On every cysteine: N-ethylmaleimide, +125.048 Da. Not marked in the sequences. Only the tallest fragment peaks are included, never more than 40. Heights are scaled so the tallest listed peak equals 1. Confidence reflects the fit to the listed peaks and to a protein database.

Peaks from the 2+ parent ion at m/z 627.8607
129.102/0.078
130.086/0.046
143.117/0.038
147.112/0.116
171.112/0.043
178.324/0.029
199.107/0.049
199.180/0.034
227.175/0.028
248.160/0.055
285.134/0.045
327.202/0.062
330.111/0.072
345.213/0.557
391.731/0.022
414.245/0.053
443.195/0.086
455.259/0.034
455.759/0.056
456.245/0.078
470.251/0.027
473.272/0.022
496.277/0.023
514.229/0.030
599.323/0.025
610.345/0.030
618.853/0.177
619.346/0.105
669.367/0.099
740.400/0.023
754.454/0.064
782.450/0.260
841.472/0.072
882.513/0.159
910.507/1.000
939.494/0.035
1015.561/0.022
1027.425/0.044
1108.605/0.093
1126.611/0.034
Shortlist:
1. GISRPSAIQPTK (confident)
Modifications: none
Formula: C54H95N17O17
Monoisotopic mass: 1253.7092 Da
Error: -1.9 ppm
Share of listed intensity explained: 85%
Bonds covered: 7 of 11
Observed mass: 1253.707 Da
Peptide ends: one end was not made by the enzyme
Order not fixed by the main ion series: G1-I2, S3-R4, P5-A7
Peaks accounted for:
y1-H2O	129.102
y1-NH3	130.086
a2	143.117
y1	147.112
b2	171.112
internal PT	199.107
y2	248.160
y3-H2O	327.202
y3	345.213
b8^2+	391.731
b4	414.245
y4-H2O	455.259
b9^2+	455.759
y4-NH3	456.245
y4	473.272
precursor-H2O^2+	618.853
precursor-NH3^2+	619.346
b7	669.367
a8	754.454
b8	782.450
y8	841.472
a9	882.513
b9	910.507
b11	1108.605

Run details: Species listed for the study: Yarrowia lipolytica and Rhodotorula toruloides. Sample details: strain: IFO0880; material: cells; method: label-free data-dependent acquisition, Orbitrap Fusion Lumos. Protease for the digest: trypsin. Fragmentation used: HCD.